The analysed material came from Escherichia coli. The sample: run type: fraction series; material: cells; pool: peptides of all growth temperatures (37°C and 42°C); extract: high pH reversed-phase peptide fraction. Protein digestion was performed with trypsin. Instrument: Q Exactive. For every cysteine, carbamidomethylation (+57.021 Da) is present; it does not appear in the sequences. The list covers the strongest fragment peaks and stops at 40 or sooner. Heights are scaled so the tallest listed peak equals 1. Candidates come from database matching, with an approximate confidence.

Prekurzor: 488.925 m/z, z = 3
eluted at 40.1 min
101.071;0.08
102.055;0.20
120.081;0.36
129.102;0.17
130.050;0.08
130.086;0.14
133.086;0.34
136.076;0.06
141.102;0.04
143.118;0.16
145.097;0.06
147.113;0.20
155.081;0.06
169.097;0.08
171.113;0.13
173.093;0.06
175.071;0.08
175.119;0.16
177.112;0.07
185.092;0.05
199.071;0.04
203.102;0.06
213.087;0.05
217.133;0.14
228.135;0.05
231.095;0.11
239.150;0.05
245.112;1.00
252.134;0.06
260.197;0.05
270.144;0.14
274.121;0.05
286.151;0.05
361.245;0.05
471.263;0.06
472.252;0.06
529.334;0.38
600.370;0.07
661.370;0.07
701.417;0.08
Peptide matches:
1. VATEFSETAPATLK - 99%
Mods: none; Molecular formula: C65H105N15O23; Calculated monoisotopic mass: 1463.7508 Da; Bond coverage: 7 of 13; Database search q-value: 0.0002; Protein: Phosphoglycerate kinase (pgk, Q8XD03); Precursor neutral mass: 1463.753 Da
Assignments: y5 = 529.334, imm. F = 120.081, y1 = 147.113, imm. E = 102.055, y1-H2O = 129.102, a2 = 143.118, y1-NH3 = 130.086, int TAP = 270.144, b2 = 171.113, y7 = 701.417, y6 = 600.370, int TAP-H2O = 252.134, y2 = 260.197, y3 = 361.245